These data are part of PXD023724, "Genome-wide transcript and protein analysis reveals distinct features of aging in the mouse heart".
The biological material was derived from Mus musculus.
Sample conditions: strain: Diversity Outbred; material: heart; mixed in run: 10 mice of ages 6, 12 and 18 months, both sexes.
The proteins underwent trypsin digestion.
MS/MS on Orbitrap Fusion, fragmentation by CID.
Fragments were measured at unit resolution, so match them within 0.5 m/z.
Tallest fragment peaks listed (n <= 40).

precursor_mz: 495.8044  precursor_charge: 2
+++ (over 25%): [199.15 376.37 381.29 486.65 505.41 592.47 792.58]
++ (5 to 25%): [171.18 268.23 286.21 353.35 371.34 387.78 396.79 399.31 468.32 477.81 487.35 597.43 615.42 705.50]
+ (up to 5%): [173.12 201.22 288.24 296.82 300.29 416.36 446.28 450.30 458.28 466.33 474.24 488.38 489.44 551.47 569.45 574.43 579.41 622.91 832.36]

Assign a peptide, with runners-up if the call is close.
VVSLSEK(+229.16)
Confidence: high

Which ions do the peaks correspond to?
ion	m/z
a2	171.18
b2	199.15
b3-H2O	268.23
b3	286.21
y4(2+)	353.35
a4	371.34
y1	376.37
b4-H2O	381.29
y5-H2O(2+)	387.78
y5(2+)	396.79
b4	399.31
y6(2+)	446.28
a5	458.28
b5-H2O	468.32
precursor-H2O(2+)	486.65
y2	505.41
y3-H2O	574.43
y3	592.47
b6-H2O	597.43
b6	615.42
y4	705.50
y5	792.58

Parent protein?
Calsequestrin-2 (Casq2, O09161), residues 34 to 40.

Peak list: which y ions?
y1, y2, y3, y4, y5 and y6.